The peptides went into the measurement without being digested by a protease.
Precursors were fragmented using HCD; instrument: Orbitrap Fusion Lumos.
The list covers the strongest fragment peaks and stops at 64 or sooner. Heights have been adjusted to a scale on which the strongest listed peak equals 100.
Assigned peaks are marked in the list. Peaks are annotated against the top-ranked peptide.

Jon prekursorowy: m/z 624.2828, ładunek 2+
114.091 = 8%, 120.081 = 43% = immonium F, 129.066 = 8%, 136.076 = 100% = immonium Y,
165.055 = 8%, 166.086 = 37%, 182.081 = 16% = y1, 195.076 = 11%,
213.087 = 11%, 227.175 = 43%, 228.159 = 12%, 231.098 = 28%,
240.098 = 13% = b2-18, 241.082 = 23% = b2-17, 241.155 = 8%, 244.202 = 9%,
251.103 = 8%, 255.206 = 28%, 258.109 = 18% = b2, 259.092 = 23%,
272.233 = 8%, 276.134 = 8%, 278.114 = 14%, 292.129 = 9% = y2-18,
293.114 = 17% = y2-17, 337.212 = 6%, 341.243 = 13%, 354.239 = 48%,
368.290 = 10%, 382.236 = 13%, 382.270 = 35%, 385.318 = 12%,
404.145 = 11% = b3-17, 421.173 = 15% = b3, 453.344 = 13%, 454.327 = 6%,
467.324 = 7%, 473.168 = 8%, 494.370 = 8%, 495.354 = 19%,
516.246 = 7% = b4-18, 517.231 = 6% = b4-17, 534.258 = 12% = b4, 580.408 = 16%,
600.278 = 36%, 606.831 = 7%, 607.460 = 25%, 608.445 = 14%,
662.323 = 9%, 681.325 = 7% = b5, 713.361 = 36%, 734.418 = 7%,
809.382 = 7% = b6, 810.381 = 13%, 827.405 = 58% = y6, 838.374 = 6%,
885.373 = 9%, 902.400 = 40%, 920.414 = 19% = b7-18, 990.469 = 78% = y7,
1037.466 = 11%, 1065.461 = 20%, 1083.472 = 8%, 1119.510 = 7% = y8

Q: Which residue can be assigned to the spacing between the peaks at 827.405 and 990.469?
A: The residue mass of tyrosine (Y) is 163.063, which matches the gap of 163.064.

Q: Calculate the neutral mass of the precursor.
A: In daltons, 1246.551, from (m/z − 1.00728) × 2.

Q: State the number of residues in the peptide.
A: Length: 9 residues.

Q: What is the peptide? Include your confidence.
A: QEYLFQEQY, 99%

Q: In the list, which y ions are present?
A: y1, y6, y7 and y8.